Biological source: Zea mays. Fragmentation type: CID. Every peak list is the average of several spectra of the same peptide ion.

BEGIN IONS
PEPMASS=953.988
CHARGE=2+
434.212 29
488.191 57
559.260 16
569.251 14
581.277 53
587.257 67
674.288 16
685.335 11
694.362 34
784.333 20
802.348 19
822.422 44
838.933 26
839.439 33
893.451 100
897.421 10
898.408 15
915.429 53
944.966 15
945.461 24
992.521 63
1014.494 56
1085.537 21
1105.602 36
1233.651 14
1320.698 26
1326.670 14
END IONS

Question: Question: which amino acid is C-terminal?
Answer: R, arginine.

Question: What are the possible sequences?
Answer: TEQEVSQLVAQLFQMR
Confidence in the match: 99%

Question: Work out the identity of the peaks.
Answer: 434.212 = y3, 581.277 = y4, 694.362 = y5, 822.422 = y6, 893.451 = y7, 992.521 = y8, 1105.602 = y9, 1233.651 = y10, 1320.698 = y11, 838.933 = y14++, 488.191 = b4, 587.257 = b5, 674.288 = b6, 802.348 = b7, 915.429 = b8, 1014.494 = b9, 1085.537 = b10, 1326.670 = b12, 569.251 = b5-H2O, 784.333 = b7-H2O, 897.421 = b8-H2O, 898.408 = b8-NH3, 559.260 = a5, 944.966 = prec-H2O++, 945.461 = prec-NH3++, 839.439 = y14++ isotope

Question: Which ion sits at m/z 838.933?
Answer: m/z 838.933 is identified as y14++, representing the last 14 residues (QEVSQLVAQLFQMR), charge 2+.

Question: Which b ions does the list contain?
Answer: b4, b5, b6, b7, b8, b9, b10 and b12.

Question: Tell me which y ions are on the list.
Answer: y3, y4, y5, y6, y7, y8, y9, y10, y11 and y14.